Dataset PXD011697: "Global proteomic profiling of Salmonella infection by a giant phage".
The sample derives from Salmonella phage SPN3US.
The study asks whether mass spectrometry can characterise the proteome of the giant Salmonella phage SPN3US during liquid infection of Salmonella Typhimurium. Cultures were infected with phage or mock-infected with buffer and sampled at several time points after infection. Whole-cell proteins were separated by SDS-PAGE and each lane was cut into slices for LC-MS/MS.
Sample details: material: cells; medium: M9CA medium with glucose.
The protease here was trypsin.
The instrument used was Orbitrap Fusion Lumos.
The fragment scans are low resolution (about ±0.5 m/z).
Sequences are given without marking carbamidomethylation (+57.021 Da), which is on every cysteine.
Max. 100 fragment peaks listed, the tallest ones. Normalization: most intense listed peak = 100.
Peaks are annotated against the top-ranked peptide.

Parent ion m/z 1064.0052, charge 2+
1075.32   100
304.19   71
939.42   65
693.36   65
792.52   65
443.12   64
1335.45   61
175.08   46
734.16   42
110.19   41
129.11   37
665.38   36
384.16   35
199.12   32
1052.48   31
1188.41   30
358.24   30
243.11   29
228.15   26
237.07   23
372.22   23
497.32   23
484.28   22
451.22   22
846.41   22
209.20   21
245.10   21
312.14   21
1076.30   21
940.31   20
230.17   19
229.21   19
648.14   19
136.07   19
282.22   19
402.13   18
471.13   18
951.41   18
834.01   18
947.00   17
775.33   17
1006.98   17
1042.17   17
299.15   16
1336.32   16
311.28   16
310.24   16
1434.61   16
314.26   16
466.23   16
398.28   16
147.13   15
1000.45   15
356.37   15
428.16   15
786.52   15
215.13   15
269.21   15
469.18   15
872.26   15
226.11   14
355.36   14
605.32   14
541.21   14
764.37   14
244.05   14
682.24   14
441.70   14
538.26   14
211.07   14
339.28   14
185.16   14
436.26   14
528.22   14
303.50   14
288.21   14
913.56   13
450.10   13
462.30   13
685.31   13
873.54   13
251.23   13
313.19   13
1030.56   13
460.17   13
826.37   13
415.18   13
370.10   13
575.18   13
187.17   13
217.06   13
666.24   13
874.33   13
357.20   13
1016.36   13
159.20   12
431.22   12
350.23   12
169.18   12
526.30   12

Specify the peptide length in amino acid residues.
Residues: 17.

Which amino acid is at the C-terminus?
R = arginine.

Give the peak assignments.
| m/z | ion |
|---|---|
| 175.08 | y1 |
| 304.19 | y2 |
| 605.32 | y4 |
| 734.16 | y5 |
| 1075.32 | y8 |
| 1188.41 | y9 |
| 1335.45 | y10 |
| 1434.61 | y11 |
| 786.52 | y12++ |
| 243.11 | b2 |
| 372.22 | b3 |
| 443.12 | b4 |
| 693.36 | b6 |
| 792.52 | b7 |
| 939.42 | b8 |
| 1052.48 | b9 |
| 402.13 | y3-NH3 |
| 215.13 | a2 |
| 415.18 | a4 |
| 528.22 | a5 |
| 665.38 | a6 |
| 764.37 | a7 |
| 538.26 | b5-H2O or y8++ |
| 110.19 | immonium H |
| 159.20 | immonium W |
| 940.31 | b8 M+1 |
| 1076.30 | y8 M+1 |
| 1336.32 | y10 M+1 |

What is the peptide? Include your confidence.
{"LEEALHVFIPEDEWDER": "high"}

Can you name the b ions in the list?
b2, b3, b4, b6, b7, b8 and b9.